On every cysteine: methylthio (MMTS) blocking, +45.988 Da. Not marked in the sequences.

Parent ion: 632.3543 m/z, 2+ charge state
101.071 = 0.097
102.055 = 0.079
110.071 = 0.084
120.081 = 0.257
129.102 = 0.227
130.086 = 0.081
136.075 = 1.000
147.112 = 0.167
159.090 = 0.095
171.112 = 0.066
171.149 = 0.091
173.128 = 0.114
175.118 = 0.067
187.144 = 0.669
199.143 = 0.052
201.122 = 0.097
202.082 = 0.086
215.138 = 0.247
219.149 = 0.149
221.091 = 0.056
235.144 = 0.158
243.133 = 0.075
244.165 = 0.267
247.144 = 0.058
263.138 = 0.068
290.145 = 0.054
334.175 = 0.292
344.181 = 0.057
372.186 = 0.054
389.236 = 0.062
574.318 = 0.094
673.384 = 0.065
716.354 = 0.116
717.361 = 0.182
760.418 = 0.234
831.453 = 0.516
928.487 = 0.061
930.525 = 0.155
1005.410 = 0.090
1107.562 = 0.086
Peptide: LGYVASVNALEK
Confidence: 0.90
Other contenders: none found
PTMs: none
Theoretical neutral mass: 1262.6871 Da
Cleavages seen: 8 of 11
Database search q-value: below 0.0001
Observed mass: 1262.694 Da
Fragment ions: immonium E 102.06, y1-H2O 129.10, y1-NH3 130.09, immonium Y 136.08, y1 147.11, b2 171.11, internal LE-CO 215.14, internal GY 221.09, internal YV-CO 235.14, internal LE 243.13, internal YV 263.14, b3 334.18, internal ASVN 372.19, y3 389.24, y5 574.32, y6 673.38, y7 760.42, y8 831.45, y9 930.53

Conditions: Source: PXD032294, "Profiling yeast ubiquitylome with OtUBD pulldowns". The sample is from Saccharomyces cerevisiae. The sample: material: whole cell lysate, affinity pulldown eluate; medium: YPD; time: mid-exponential phase. Proteolytic enzyme: trypsin. Mass spectrometer: Q Exactive.